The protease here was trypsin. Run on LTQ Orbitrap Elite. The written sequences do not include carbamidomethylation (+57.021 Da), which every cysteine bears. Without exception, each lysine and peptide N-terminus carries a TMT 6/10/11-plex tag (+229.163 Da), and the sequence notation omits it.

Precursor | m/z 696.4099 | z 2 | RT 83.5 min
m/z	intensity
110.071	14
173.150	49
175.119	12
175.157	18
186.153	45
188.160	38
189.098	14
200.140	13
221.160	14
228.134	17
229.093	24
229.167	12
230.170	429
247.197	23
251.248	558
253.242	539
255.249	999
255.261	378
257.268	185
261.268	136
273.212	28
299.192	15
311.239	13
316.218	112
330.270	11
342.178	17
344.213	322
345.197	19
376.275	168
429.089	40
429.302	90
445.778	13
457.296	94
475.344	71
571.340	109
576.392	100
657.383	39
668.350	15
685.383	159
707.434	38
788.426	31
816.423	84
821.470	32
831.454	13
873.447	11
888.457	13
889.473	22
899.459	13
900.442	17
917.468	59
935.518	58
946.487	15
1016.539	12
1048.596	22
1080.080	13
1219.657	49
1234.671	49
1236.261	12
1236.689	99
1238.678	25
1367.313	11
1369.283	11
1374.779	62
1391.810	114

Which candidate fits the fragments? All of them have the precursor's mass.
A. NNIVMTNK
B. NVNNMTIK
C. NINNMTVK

(C)
Count of matched b and y ions: 6 for A, 4 for B and 14 for C.

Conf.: 99%
Peak annotations: 230.17 tag ion | 316.22 a1 | 342.18 int(INN) | 344.21 b1 | 376.28 y1 | 429.30 a2 | 457.30 b2 | 475.34 y2 | 571.34 b3 | 576.39 y3 | 657.38 a4 | 668.35 b4-NH3 | 685.38 b4 | 707.43 y4 | 788.43 a5 | 816.42 b5 | 821.47 y5 | 889.47 a6 | 899.46 b6-H2O | 900.44 b6-NH3 | 917.47 b6 | 935.52 y6 | 1016.54 b7 | 1048.60 y7 | 1391.81 prec